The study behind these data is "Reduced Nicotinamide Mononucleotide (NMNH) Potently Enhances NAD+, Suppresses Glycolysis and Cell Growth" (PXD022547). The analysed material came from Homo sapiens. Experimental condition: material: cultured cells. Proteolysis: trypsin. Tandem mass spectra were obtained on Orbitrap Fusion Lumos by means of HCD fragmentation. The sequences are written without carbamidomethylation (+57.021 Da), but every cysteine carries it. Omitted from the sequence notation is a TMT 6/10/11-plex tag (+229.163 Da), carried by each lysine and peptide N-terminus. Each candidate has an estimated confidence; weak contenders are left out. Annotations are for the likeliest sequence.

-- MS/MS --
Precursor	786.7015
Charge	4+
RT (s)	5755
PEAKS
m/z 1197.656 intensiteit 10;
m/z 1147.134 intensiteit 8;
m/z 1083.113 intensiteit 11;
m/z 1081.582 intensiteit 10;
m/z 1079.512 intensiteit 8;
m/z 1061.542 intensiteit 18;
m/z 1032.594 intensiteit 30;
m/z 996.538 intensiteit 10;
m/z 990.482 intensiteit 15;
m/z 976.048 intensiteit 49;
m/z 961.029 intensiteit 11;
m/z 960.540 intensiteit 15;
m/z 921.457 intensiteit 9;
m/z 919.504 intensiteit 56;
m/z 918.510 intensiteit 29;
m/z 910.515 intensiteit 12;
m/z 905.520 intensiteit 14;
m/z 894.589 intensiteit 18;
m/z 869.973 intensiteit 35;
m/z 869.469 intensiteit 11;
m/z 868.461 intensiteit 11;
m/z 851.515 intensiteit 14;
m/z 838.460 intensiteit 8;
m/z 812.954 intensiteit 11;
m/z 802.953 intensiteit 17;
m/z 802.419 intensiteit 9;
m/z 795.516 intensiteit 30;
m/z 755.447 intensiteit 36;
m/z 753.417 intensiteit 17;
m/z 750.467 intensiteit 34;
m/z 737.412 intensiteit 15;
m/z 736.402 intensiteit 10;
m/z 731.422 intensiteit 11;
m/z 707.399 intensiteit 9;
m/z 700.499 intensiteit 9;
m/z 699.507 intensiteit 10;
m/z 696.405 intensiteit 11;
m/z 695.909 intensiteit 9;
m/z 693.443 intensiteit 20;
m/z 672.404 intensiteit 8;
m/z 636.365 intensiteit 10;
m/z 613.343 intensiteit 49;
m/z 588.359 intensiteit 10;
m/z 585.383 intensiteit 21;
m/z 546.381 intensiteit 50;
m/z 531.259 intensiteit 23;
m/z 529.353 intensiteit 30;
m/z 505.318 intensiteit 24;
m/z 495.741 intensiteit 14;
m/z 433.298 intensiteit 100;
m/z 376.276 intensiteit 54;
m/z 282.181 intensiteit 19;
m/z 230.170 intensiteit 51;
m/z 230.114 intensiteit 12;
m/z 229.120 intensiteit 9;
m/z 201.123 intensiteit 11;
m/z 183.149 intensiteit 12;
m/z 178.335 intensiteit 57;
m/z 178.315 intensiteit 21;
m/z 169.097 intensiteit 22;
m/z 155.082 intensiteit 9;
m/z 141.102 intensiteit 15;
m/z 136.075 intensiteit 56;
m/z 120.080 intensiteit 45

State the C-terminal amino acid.
K, lysine.

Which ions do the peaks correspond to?
433.298 is y2, 136.075 is Imm-Y, 919.504 is b12^2, 376.276 is y1, 230.170 is cleaved tag, 546.381 is y3, 976.048 is b13^2, 120.080 is Imm-F, 755.447 is b5, 869.973 is b11^2, 750.467 is y5, 529.353 is b3, 1032.594 is b14^2, 918.510 is b6, 693.443 is y4, 851.515 is y6, 905.520 is y7-NH3, 230.114 is internal TGA, 910.515 is b12-H2O^2, 201.123 is internal SI, 1083.113 is b15^2, 812.954 is b10^2, 588.359 is y10-H2O^2, 1197.656 is b18^2, 1081.582 is b7, 1147.134 is b17^2

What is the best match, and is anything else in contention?
1. VSIPEYYEGKNVLLTGATGFLGK | 99%

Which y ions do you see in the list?
y1, y2, y3, y4, y5 and y6.

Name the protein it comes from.
Fatty acyl-CoA reductase 1 (FAR1, Q8WVX9), residues 2 to 24.